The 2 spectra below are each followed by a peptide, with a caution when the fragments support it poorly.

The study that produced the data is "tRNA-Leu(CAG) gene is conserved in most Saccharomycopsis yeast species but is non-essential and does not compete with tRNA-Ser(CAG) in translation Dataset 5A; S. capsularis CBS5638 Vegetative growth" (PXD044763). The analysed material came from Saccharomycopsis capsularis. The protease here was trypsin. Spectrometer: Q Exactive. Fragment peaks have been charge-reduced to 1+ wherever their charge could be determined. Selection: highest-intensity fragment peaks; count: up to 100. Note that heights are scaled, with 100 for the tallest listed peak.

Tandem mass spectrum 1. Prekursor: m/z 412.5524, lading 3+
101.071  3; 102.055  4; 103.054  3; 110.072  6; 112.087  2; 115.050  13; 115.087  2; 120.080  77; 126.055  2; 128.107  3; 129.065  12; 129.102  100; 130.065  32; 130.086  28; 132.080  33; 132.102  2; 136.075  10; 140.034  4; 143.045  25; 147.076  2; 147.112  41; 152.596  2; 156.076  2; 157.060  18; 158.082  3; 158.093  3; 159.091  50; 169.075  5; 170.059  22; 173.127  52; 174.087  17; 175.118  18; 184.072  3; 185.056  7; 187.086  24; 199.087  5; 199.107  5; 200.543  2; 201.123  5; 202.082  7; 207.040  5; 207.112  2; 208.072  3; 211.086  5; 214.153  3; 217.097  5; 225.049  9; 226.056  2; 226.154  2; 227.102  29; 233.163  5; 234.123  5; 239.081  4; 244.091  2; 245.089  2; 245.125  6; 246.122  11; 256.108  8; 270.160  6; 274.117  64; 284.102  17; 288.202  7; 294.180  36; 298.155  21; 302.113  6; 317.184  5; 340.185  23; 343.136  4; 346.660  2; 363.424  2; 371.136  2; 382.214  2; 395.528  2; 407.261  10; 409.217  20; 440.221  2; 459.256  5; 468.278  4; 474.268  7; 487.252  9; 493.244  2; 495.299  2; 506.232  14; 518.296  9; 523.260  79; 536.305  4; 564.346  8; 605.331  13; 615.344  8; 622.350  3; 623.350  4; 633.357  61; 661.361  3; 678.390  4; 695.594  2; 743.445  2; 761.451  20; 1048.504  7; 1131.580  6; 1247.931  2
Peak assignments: none
Candidates: no reliable match

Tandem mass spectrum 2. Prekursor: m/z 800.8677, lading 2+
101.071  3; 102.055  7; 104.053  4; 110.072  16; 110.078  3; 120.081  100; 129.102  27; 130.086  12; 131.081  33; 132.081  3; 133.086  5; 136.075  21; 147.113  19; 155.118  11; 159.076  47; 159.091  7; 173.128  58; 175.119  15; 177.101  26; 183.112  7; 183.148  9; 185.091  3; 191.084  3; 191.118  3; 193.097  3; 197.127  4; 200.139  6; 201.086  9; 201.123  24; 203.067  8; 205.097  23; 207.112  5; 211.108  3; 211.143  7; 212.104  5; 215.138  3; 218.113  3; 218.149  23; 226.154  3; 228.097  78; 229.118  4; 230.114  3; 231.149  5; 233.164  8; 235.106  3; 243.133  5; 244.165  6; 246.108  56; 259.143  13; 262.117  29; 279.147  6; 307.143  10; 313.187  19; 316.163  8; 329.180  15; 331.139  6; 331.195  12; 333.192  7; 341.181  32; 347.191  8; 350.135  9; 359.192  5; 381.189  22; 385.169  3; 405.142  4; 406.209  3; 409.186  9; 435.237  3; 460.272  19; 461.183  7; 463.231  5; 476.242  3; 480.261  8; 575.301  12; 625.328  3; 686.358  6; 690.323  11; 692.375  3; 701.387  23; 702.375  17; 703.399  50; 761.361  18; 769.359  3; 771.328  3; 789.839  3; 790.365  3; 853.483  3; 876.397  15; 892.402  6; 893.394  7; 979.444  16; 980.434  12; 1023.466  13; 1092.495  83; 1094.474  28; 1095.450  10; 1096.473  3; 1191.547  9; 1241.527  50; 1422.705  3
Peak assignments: 147.113 y1 +K, 218.149 y2 +A, 347.191 y3 +E, 460.272 y4 +I, 575.301 y5 +D, 690.323 y6 +D, 761.361 y7 +A, 381.189 y7(2+), 892.402 y8 +M, 979.444 y9 +S, 1094.474 y10 +D, 1241.527 y11 +F, 359.192 b4, 129.102 y1-H2O, 130.086 y1-NH3, 200.139 y2-H2O, 201.123 y2-NH3, 329.180 y3-H2O, 341.181 b4-H2O, 331.195 a4, 350.135 int FDS, 405.142 int DSMA, 102.055 immonium E, 104.053 immonium M, 120.081 immonium F
Candidates:
* TASVFDSMADDIEAK with an M+1 precursor (confident)